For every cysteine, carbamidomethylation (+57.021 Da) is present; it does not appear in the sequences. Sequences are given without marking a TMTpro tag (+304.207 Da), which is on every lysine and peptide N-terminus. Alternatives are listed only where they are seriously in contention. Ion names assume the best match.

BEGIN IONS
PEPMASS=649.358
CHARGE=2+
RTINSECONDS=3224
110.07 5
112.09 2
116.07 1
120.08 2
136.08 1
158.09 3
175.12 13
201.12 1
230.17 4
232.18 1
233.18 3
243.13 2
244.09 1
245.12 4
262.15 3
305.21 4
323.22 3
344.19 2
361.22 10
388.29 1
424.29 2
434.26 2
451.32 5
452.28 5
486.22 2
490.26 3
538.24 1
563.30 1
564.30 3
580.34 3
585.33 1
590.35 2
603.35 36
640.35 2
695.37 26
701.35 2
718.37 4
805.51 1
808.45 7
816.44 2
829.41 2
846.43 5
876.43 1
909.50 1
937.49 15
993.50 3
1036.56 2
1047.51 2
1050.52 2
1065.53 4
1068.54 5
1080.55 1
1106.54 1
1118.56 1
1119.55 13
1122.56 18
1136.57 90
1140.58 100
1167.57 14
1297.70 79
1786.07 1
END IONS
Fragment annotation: y1 +R at 175.12, y2 +S at 262.15, y3 +V at 361.22, y4 +E at 490.26, y5 +I at 603.35, y6 +D at 718.37, y7 +Q at 846.43, b1 +F at 452.28, b2 +Q at 580.34, b3 +D at 695.37, b4 +I at 808.45, b5 +E at 937.49, b6 +V at 1036.56, y1-NH3 at 158.09, y2-NH3 at 245.12, y3-NH3 at 344.19, y5-H2O at 585.33, y6-NH3 at 701.35, y7-NH3 at 829.41, a1 at 424.29, a5 at 909.50, parent-H2O 2+ at 640.35, parent at 1297.70, int(QDIE) at 486.22, imm. R-NH3 at 112.09, imm. F at 120.08, whole tag at 305.21
ID: FQDIEVSR
Confidence: high, 99%
Modified residues: only the fixed ones
Molecular formula: C51[13C]7H93N13[15N]2O18
Calculated monoisotopic mass: 1296.6999 Da
Matched intensity: 45%
Backbone bonds with an ion: 7 of 7
Precursor neutral mass: 1296.701 Da
Order not fixed by the main ion series: none

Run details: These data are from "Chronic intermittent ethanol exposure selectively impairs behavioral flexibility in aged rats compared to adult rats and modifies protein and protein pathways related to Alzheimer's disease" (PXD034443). The sample was taken from Rattus norvegicus. Conditions of this sample: material: hippocampus; time: aged (70 weeks old at start); tmt mix: ethanol gavage and water gavage rats; fraction: 21. Digestion protease: trypsin. The mass spectrometer used for acquisition was Q Exactive HF.